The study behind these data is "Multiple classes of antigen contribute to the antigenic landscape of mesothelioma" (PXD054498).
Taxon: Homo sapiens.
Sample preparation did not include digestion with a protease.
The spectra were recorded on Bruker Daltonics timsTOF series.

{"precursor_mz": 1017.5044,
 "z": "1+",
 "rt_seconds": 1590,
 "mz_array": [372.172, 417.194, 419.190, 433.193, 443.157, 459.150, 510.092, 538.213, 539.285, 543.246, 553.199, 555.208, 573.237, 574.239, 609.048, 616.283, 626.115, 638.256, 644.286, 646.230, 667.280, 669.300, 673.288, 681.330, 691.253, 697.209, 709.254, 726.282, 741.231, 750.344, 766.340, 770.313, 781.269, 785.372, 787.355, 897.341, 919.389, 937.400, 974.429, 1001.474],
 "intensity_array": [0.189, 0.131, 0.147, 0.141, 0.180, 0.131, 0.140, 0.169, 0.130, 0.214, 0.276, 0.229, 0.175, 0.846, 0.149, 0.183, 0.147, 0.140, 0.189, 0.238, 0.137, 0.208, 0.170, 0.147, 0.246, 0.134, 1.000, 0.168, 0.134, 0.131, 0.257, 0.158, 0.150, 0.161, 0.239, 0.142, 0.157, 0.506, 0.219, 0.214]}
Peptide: LEAQEDVTL
Match confidence: 60%
Not ruled out: another sequence or form, 40%
Ions assigned: 785.37 b7